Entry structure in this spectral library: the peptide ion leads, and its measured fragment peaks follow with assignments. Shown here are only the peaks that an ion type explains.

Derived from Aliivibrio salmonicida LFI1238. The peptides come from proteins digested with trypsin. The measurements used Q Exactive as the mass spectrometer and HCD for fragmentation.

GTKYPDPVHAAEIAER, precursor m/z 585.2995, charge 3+
- 136.076 → 0.134 (imm. Y)
- 169.133 → 0.434 (int PV-CO)
- 175.119 → 0.295 (y_1)
- 185.092 → 0.090 (int PD-CO)
- 197.128 → 0.307 (int PV)
- 209.103 → 0.209 (int HA)
- 213.087 → 0.286 (int PD)
- 230.150 → 0.086 (int TK)
- 269.160 → 0.187 (b_3-H2O)
- 287.171 → 0.156 (b_3)
- 310.139 → 0.139 (int PDP)
- 334.187 → 0.169 (int PVH)
- 375.199 → 0.087 (y_3)
- 376.150 → 0.084 (int YPD)
- 409.207 → 0.132 (int PDPV)
- 432.224 → 0.276 (b_4-H2O)
- 448.733 → 1.000 (y_8++)
- 488.282 → 0.200 (y_4)
- 546.794 → 0.765 (y_10++)
- 604.307 → 0.138 (y_11++)
- 617.328 → 0.163 (y_5)
- 652.833 → 0.539 (y_12++)
- 662.315 → 0.100 (b_6)
- 688.362 → 0.644 (y_6)
- 734.364 → 0.249 (y_13++)
- 734.865 → 0.256 (y_13++ M+1)
- 759.399 → 0.918 (y_7)
- 781.384 → 0.099 (b_15-H2O++)
- 858.434 → 0.095 (b_8)
- 896.457 → 0.637 (y_8)
- 995.526 → 0.102 (y_9)
- 1092.580 → 0.205 (y_10)
Probability correct: 0.99

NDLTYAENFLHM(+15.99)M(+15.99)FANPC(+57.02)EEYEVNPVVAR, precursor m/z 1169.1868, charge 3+
- 246.156 → 0.338 (y_2)
- 258.091 → 0.332 (int PC(+57.02))
- 290.080 → 0.090 (int C(+57.02)E)
- 293.113 → 0.063 (int EY)
- 311.171 → 0.067 (int VNP)
- 315.166 → 0.066 (a_3)
- 325.151 → 0.072 (b_3-H2O)
- 326.134 → 0.072 (b_3-NH3)
- 343.161 → 0.563 (b_3)
- 345.225 → 0.212 (y_3)
- 387.133 → 0.311 (int PC(+57.02)E)
- 419.123 → 0.094 (int C(+57.02)EE)
- 426.198 → 0.382 (b_4-H2O)
- 427.181 → 0.059 (b_4-NH3)
- 444.209 → 0.340 (b_4)
- 516.177 → 0.352 (int PC(+57.02)EE)
- 541.346 → 0.829 (y_5)
- 589.261 → 0.148 (b_5-H2O)
- 655.389 → 0.721 (y_6)
- 679.239 → 0.091 (int PC(+57.02)EEY)
- 754.457 → 0.577 (y_7)
- 772.863 → 0.099 (y_13-NH3++)
- 781.367 → 0.284 (y_13++)
- 808.280 → 0.109 (int PC(+57.02)EEYE)
- 883.500 → 0.566 (y_8)
- 1046.564 → 0.629 (y_9)
- 1157.594 → 0.066 (y_10-H2O)
- 1175.606 → 0.498 (y_10)
- 1304.648 → 0.431 (y_11)
- 1318.614 → 0.114 (b_11)
- 1464.680 → 0.204 (y_12)
- 1561.733 → 1.000 (y_13)
- 1675.779 → 0.213 (y_14)
- 1746.809 → 0.113 (y_15)
- 1830.780 → 0.100 (b_15)
- 1880.833 → 0.076 (b_16-CH4SO)
- 1881.821 → 0.118 (b_16-CH4SO M+1)
- 1944.832 → 0.113 (b_16)
Probability correct: 0.99

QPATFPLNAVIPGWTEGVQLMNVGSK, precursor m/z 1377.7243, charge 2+
- 200.139 → 0.051 (int LN-CO)
- 208.108 → 0.086 (b_2-H2O)
- 209.092 → 0.095 (b_2-NH3)
- 211.144 → 0.100 (int PL)
- 226.118 → 0.077 (b_2)
- 228.134 → 0.053 (int LN)
- 280.129 → 0.074 (b_3-NH3)
- 285.156 → 0.117 (int NAV)
- 291.166 → 0.156 (y_3)
- 297.155 → 0.087 (b_3)
- 325.187 → 0.294 (int PLN)
- 380.193 → 0.108 (b_4-H2O)
- 381.176 → 0.276 (b_4-NH3)
- 390.235 → 0.094 (y_4)
- 396.224 → 0.362 (int PLNA)
- 495.292 → 0.311 (int PLNAV)
- 504.278 → 0.144 (y_5)
- 527.261 → 0.153 (b_5-H2O)
- 528.243 → 0.133 (b_5-NH3)
- 545.272 → 0.124 (b_5)
- 608.378 → 0.138 (int PLNAVI)
- 628.272 → 0.058 (int PGWTEG)
- 635.319 → 0.140 (y_6)
- 748.403 → 0.104 (y_7)
- 859.434 → 0.078 (y_8-NH3)
- 876.461 → 0.125 (y_8)
- 922.480 → 0.077 (b_9-H2O)
- 923.463 → 0.364 (b_9-NH3)
- 1021.547 → 0.148 (b_10-H2O)
- 1032.551 → 0.140 (y_10)
- 1134.631 → 0.273 (b_11-H2O)
- 1152.639 → 0.065 (b_11)
- 1161.590 → 0.071 (y_11)
- 1262.642 → 0.115 (y_12)
- 1368.719 → 0.068 (parent-H2O++)
- 1369.216 → 0.135 (parent-NH3++)
- 1505.740 → 0.050 (y_14)
- 1585.777 → 0.107 (y_15-NH3)
- 1602.793 → 1.000 (y_15)
- 1715.877 → 0.173 (y_16)
- 1814.946 → 0.058 (y_17)
- 1885.969 → 0.054 (y_18)
- 2210.152 → 0.088 (y_21)
Probability correct: 0.99

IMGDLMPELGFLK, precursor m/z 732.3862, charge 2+
- 102.055 → 0.063 (imm. E)
- 104.053 → 0.184 (imm. M)
- 120.081 → 0.456 (imm. F)
- 129.102 → 0.173 (y_1-H2O)
- 130.086 → 0.176 (y_1-NH3)
- 147.113 → 0.182 (y_1)
- 199.108 → 0.066 (int PE-CO)
- 201.123 → 0.083 (int DL-CO)
- 217.137 → 1.000 (a_2)
- 227.102 → 0.145 (int PE)
- 229.118 → 0.058 (int DL)
- 233.164 → 0.090 (int FL-CO)
- 245.132 → 0.293 (b_2)
- 260.196 → 0.091 (y_2)
- 261.159 → 0.040 (int FL)
- 286.139 → 0.166 (int GDL)
- 302.153 → 0.055 (b_3)
- 304.096 → 0.261 (int MGD)
- 318.181 → 0.058 (int LGF)
- 340.186 → 0.070 (int PEL)
- 389.185 → 0.094 (a_4)
- 397.209 → 0.048 (int PELG)
- 407.265 → 0.052 (y_3)
- 417.180 → 0.201 (b_4)
- 464.286 → 0.157 (y_4)
- 502.269 → 0.047 (a_5)
- 530.263 → 0.038 (b_5)
- 544.276 → 0.063 (int PELGF)
- 577.370 → 0.132 (y_5)
- 657.359 → 0.050 (int PELGFL)
- 803.465 → 0.595 (y_7)
- 934.506 → 0.153 (y_8)
- 1047.591 → 0.073 (y_9)
- 1219.638 → 0.190 (y_11)
Probability correct: 0.99

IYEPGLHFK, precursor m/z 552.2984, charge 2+
- 84.045 → 0.031 (imm. E-H2O)
- 84.081 → 0.070 (imm. K-NH3)
- 86.097 → 1.000 (imm. L/I)
- 102.055 → 0.045 (imm. E)
- 110.071 → 0.151 (imm. H)
- 120.081 → 0.085 (imm. F)
- 129.102 → 0.095 (y_1-H2O)
- 130.086 → 0.037 (y_1-NH3)
- 136.076 → 0.612 (imm. Y)
- 147.113 → 0.068 (y_1)
- 155.081 → 0.022 (int PG)
- 249.159 → 0.649 (a_2)
- 257.139 → 0.020 (int HF-CO)
- 265.118 → 0.054 (int YE-CO)
- 268.165 → 0.019 (int PGL)
- 277.154 → 0.211 (b_2)
- 285.134 → 0.077 (int HF)
- 293.113 → 0.075 (int YE)
- 294.181 → 0.048 (y_2)
- 308.172 → 0.016 (int GLH)
- 349.702 → 0.055 (y_6++)
- 405.222 → 0.101 (y_7-H2O++)
- 431.240 → 0.079 (y_3)
- 601.343 → 0.027 (y_5)
- 698.397 → 0.218 (y_6)
- 809.430 → 0.060 (y_7-H2O)
- 827.441 → 0.022 (y_7)
- 990.503 → 0.022 (y_8)
Probability correct: 0.99